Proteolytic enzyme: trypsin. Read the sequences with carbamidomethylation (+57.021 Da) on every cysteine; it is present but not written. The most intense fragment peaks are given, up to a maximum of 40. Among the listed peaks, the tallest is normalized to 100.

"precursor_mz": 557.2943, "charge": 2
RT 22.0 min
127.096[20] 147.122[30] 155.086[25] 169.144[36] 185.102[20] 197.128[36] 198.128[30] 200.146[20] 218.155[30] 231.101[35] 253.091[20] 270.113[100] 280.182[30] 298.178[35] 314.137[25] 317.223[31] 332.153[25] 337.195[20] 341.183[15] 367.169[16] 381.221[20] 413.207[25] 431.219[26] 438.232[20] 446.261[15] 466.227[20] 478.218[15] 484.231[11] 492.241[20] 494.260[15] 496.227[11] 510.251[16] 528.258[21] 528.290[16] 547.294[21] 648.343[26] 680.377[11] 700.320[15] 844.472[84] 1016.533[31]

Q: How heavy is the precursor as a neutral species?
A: 1112.574 Da [(m/z − 1.00728) × 2].

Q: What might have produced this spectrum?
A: PGDPVTTEVAK (95%)

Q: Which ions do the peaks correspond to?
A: 270.113 b3 | 298.178 PVT internal | 317.223 y3 | 438.232 a5 | 446.261 y4 | 466.227 b5 | 648.343 y6 | 844.472 y8 | 1016.533 y10

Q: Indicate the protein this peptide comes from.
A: Bifunctional DNA-directed RNA polymerase subunit beta-beta' (rpoBC, O25806, Helicobacter pylori), residues 384 to 394.

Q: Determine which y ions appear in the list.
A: y3, y4, y6, y8 and y10.